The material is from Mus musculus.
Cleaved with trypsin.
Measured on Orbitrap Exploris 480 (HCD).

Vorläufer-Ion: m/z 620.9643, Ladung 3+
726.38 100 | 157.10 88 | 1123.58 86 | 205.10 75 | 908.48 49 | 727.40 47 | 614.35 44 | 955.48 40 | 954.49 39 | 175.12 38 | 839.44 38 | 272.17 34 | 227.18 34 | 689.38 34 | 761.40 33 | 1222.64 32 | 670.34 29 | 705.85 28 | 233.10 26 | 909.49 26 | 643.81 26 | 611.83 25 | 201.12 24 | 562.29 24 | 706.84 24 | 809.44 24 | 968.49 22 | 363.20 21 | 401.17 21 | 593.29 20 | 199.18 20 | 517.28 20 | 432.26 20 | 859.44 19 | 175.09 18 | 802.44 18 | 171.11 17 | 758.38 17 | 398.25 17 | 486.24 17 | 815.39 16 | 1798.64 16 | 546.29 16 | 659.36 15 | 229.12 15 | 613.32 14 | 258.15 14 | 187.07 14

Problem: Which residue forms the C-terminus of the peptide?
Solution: Arginine (R).

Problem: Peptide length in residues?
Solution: It has 15 residues.

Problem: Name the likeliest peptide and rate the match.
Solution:
  TMENYVSQFSEIKER | very high

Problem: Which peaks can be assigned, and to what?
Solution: y1 at 175.12 | y3 at 432.26 | y7 at 908.48 | y9 at 1123.58 | y9²⁺ at 562.29 | y10 at 1222.64 | y10²⁺ at 611.83 | b2 at 233.10 | a2 at 205.10

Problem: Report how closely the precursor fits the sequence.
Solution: Since the calculated m/z is 620.9647, the error works out to -0.7 ppm.

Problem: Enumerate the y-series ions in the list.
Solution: y1, y3, y7, y9 and y10.

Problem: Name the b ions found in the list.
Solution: b2.